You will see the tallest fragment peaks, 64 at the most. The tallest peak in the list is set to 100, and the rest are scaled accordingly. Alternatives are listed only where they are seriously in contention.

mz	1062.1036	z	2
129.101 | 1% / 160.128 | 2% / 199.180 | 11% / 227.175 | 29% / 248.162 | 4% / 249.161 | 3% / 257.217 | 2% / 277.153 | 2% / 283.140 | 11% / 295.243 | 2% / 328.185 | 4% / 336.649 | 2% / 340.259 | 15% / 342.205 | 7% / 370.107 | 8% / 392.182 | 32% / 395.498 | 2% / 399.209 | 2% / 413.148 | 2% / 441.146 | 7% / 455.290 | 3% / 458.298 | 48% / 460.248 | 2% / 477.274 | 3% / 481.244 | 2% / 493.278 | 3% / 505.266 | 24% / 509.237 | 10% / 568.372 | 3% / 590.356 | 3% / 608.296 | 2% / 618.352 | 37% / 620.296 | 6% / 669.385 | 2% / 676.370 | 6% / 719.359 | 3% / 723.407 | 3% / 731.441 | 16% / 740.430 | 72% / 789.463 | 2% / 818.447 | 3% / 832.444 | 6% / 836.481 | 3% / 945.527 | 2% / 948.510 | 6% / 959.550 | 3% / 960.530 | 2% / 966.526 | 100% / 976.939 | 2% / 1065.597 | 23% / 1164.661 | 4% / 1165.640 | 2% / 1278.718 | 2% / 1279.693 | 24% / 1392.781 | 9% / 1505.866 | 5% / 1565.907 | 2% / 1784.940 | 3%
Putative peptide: IIIYDIIDVVPEPGQPLTK
Est. probability: 99%
Calculated monoisotopic mass: 2122.1926 Da
Error: +0.0 ppm
Matched intensity: 85%
Cleavages seen: 11 of 18
Assignments:
mz,ion
248.162,y2+
458.298,y4+
740.430,y7+
966.526,y9+
1065.597,y10+
1164.661,y11+
1279.693,y12+
1392.781,y13+
1505.866,y14+
227.175,b2+
340.259,b3+
618.352,b5+
731.441,b6+
959.550,b8+
129.101,y1-H2O+
723.407,y7-NH3+
948.510,y9-H2O+
199.180,a2+
590.356,a5+
249.161,internal IY-CO
277.153,internal IY
283.140,internal PGQ
328.185,internal IDV
342.205,internal DII
392.182,internal IYD
493.278,internal PGQPL
505.266,internal IIYD
509.237,internal PEPGQ

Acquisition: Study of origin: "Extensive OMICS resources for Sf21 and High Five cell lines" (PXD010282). Organisms in this study: Spodoptera frugiperda and Trichoplusia ni. Recorded for this sample: strain: High Five; material: cells; extract: tryptic peptides, high pH reversed-phase prefractionated; method: MaxQuant Andromeda peak list, HCD FTMS. Cleaved with trypsin. Multiply charged fragments may be listed at their singly charged m/z, since the data were charge-deconvoluted.